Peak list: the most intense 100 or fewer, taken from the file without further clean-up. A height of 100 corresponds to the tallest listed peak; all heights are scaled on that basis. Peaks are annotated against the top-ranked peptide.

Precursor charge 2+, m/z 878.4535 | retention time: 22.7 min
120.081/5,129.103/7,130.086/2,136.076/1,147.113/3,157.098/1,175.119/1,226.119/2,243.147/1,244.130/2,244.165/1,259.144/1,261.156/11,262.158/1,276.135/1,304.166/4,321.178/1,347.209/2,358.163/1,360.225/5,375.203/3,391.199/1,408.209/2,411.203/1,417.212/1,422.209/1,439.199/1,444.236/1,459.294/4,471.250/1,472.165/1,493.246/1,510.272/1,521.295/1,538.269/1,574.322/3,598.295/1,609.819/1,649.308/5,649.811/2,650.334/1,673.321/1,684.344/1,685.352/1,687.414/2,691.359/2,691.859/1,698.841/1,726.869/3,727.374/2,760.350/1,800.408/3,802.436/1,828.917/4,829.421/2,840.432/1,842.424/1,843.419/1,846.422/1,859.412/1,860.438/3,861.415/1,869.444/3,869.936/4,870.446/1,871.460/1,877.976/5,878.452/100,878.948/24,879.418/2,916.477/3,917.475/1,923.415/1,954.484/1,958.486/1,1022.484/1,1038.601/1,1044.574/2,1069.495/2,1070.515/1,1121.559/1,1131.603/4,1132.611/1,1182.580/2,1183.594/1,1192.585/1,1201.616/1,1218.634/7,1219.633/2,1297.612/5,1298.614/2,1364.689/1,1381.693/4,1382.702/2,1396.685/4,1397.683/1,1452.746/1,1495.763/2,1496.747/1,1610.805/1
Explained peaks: y1 +K = 147.113, y2 +N = 261.156, y3 +V = 360.225, y4 +V = 459.294, y5 +D = 574.322, y6 +I = 687.414, y7 +D = 802.436, y8 +N = 916.477, y9 +K = 1044.574, y10 +S = 1131.603, y11 +S = 1218.634, y11(2+) = 609.819, y12 +Y = 1381.693, y12(2+) = 691.359, y13 +A = 1452.746, y13(2+) = 726.869, y14(2+) +F = 800.408, y15(2+) +G = 828.917, b2 +VG = 157.098, b3 +F = 304.166, b4 +A = 375.203, b5 +Y = 538.269, b8 +SSK = 840.432, b9 +N = 954.484, b10 +D = 1069.495, b11 +I = 1182.580, b12 +D = 1297.612, b12(2+) = 649.308, b13 +V = 1396.685, b13(2+) = 698.841, b14 +V = 1495.763, y1-17 = 130.086, y2-18 = 243.147, y2-17 = 244.130, y11-17 = 1201.616, y12-17 = 1364.689, a2 = 129.103, a4 = 347.209, a5 = 510.272, prec-18(2+) = 869.444, prec-17(2+) = 869.936, prec(2+) = 878.452, int GFA = 276.135, int SSKN = 417.212, int GFAY = 439.199, imm F = 120.081, imm Y = 136.076, y2 isotope = 262.158, b12(2+) isotope = 649.811, y12(2+) isotope = 691.859, y13(2+) isotope = 727.374, y15(2+) isotope = 829.421, prec(2+) isotope = 878.948, y8 isotope = 917.475, y10 isotope = 1132.611, b11 isotope = 1183.594, y11 isotope = 1219.633, b12 isotope = 1298.614, y12 isotope = 1382.702, b13 isotope = 1397.683
Putative peptide: VGFAYSSKNDIDVVNK [confident]
Modifications: none
Molecular formula: C78H122N20O26
Share of listed intensity explained: 86%
Cleavages seen: 15 of 15
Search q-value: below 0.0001
Species: Methanococcus maripaludis
Observed mass: 1754.892 Da

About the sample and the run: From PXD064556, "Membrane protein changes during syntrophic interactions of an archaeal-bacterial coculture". The study's record names Nitratidesulfovibrio vulgaris str. Hildenborough and Methanococcus maripaludis S2. Recorded for this sample: treatment: monoculture; material: whole cells; medium: CCMA medium, anaerobic, 37 °C; time: stationary phase. Digestion: trypsin. Precursors were fragmented using HCD; instrument: Orbitrap Exploris 480.